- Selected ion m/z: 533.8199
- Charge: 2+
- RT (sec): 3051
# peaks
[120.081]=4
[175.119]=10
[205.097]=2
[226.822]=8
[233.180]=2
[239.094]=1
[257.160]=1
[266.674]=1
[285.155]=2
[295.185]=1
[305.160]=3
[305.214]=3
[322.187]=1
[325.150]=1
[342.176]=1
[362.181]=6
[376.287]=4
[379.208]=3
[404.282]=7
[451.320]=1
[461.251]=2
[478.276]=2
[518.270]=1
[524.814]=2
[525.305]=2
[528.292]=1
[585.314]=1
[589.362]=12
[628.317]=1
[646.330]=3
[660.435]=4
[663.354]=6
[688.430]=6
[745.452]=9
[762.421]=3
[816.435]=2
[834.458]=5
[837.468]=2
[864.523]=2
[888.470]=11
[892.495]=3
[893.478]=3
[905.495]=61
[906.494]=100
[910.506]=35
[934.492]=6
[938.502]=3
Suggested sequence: [TMTpro]-VQGVGFR, probability 99%
Formula: C42[13C]7H80N12[15N]2O12
Calculated mass: 1065.6256 Da
Precursor error: -0.3 ppm
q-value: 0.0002
Measured neutral mass: 1065.625 Da
Matched peaks: 120.081 (F immonium); 175.119 (y1); 285.155 (internal-QGV); 305.160 (y2-NH3); 305.214 (whole tag); 322.187 (y2); 342.176 (internal-QGVG); 362.181 (y3-NH3); 376.287 (a1); 379.208 (y3); 404.282 (b1); 461.251 (y4-NH3); 478.276 (y4); 518.270 (y5-NH3); 524.814 (precursor-H2O²⁺); 525.305 (precursor-NH3²⁺); 589.362 (b3); 646.330 (y6-NH3); 660.435 (a4); 663.354 (y6); 688.430 (b4); 745.452 (b5)

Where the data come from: For digestion, trypsin was used. For these measurements the instrument was Orbitrap Fusion Lumos.